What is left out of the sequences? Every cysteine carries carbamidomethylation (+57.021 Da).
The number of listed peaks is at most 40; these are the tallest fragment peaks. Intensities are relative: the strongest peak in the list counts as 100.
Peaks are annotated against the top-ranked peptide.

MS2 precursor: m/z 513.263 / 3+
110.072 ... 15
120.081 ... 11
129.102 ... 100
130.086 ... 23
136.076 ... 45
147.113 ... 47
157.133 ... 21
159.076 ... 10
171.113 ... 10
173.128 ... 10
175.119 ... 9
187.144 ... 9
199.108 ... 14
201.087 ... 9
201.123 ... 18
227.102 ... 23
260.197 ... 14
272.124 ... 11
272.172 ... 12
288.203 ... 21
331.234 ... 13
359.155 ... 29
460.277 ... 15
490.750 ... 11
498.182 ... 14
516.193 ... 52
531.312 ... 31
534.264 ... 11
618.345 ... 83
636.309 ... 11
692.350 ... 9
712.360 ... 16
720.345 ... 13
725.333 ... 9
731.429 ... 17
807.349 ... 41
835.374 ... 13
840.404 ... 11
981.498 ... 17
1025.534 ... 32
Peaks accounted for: y1-H2O (129.10); y6 (618.35); int(PESSD) (516.19); y1 (147.11); imm. Y (136.08); b7 (807.35); y5 (531.31); int(SAEA) (359.16); y1-NH3 (130.09); y7 (731.43); y4 (460.28); y2 (260.20); y3 (331.23); int(AEA) (272.12)
Peptide call: YKPESSDLSAEAIK (99%)
PTMs: none; Formula: C67H108N16O25; Calculated monoisotopic mass: 1536.7672 Da; Explained intensity: 59%; Backbone bonds with an ion: 7 of 13; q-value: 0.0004; Order taken from the database: Y1-D7

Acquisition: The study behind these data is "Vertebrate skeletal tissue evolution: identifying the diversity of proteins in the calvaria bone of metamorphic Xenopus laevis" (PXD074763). The sample analysed here came from Xenopus laevis. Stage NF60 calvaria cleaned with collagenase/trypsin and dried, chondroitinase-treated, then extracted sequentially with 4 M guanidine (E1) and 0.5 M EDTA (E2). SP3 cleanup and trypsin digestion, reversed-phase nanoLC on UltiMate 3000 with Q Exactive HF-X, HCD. The sample: material: calvaria bone (frontoparietal); time: stage NF60 (metamorphic tadpole). Peptides were produced with trypsin as the protease. Spectra were acquired on Q Exactive HF-X. Where isotope peaks gave a fragment's charge, it was converted to its singly charged m/z.